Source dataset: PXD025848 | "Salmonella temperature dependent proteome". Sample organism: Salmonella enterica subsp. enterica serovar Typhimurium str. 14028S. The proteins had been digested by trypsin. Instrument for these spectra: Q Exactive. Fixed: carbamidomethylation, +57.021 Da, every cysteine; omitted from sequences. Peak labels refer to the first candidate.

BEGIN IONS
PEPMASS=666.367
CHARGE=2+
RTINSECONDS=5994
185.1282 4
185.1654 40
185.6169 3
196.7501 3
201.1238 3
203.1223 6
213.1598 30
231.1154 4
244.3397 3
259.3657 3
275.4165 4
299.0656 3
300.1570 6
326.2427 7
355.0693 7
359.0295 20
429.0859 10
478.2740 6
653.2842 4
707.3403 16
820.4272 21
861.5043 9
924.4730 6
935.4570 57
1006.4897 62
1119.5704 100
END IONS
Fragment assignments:
  478.27 y4
  707.34 y6
  820.43 y7
  935.46 y8
  1006.49 y9
  1119.57 y10
  213.16 b2
  326.24 b3
  924.47 b9-NH3
  185.17 a2
  185.13 int LA
  300.16 int LAD
Possible sequences:
#1 VILADINDSMLK	very high, 99%
Formula: C58H102N14O19S | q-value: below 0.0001 | Measured neutral mass: 1330.719 Da | Residues whose order the peaks leave open: V1-I2, N7-D8, S9-K12